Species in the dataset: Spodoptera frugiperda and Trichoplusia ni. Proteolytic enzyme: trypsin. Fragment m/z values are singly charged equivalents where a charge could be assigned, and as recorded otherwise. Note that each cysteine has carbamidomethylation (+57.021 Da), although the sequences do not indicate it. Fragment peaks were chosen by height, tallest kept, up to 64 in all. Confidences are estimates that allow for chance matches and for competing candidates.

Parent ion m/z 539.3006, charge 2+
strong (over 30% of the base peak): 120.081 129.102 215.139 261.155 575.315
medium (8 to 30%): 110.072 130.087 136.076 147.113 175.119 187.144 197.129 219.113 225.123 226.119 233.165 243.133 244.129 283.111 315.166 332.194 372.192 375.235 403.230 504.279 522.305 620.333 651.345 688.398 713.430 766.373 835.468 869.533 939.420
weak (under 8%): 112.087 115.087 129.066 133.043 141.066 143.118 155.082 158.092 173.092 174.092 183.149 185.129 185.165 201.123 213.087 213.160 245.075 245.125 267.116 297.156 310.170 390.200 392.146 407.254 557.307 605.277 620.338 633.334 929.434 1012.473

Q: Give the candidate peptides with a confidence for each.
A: ELFIATAANK
Est. probability: 99%
Alternatives: none close

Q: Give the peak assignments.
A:
imm F: 120.081
y1-H2O: 129.102
y1-NH3: 130.087
y1: 147.113
int AT-H2O: 155.082
int AT: 173.092
int IA: 185.129
a2: 215.139
b2-H2O: 225.123
b2: 243.133
y2-NH3: 244.129
y2: 261.155
y3-NH3: 315.166
y3: 332.194
b3-H2O: 372.192
b3: 390.200
y4: 403.230
y5: 504.279
y6-H2O: 557.307
y6: 575.315
y7: 688.398
y8: 835.468

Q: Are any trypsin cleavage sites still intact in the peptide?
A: Missed sites: 0.

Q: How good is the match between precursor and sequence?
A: m/z calculated: 539.3006. Resulting error: 0.0 ppm.